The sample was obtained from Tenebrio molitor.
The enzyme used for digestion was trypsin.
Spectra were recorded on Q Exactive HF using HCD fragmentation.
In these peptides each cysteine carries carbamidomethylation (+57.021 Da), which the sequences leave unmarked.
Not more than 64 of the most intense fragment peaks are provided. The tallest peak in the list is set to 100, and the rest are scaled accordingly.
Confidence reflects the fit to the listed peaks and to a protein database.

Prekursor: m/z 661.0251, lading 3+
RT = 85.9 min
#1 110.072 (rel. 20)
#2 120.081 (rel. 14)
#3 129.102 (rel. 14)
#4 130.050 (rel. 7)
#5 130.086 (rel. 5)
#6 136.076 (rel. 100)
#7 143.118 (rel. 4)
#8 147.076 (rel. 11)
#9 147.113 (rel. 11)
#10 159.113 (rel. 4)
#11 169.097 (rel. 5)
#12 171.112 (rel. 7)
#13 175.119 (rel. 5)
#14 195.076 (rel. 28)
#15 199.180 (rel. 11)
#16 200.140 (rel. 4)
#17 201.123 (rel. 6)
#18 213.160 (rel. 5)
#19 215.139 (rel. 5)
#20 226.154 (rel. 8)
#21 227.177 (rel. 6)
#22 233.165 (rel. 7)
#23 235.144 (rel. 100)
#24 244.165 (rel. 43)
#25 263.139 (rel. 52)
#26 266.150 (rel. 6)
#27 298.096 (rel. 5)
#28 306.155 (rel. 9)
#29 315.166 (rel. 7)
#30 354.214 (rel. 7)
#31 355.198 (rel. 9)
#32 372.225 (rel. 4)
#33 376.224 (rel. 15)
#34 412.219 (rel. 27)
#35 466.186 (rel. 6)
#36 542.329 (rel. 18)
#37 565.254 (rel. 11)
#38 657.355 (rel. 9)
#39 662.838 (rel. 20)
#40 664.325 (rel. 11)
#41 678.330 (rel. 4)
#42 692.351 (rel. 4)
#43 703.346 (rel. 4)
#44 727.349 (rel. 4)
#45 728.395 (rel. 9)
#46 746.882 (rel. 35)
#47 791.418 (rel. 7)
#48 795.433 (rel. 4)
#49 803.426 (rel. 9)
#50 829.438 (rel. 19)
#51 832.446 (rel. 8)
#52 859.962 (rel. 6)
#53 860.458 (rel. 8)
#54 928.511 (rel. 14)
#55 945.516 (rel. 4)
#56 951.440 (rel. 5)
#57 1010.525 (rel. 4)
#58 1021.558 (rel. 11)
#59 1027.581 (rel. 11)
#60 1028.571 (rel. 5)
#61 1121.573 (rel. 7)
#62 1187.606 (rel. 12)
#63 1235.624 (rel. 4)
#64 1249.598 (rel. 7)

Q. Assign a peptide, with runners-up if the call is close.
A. YVILPAHCVVTADGIQPK (confidence 99%)

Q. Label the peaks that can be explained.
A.
y1	147.11
y2	244.17
y3	372.23
y5	542.33
y6	657.36
y7	728.40
y8	829.44
y9	928.51
y10	1027.58
y11	1187.61
y12++	662.84
y14++	746.88
y15++	803.43
y16++	859.96
b2	263.14
b3	376.22
y1-H2O	129.10
y1-NH3	130.09
y2-H2O	226.15
y3-H2O	354.21
y3-NH3	355.20
b16-H2O++	860.46
a2	235.14
GI-CO internal	143.12
PA internal	169.10
GI internal	171.11
IL-CO internal	199.18
VT internal	201.12
VI internal	213.16
IL internal	227.18
HC internal	298.10
PAH internal	306.16
PAHC internal	466.19
PAHCV internal	565.25
PAHCVV internal	664.33
imm. H	110.07
imm. Y	136.08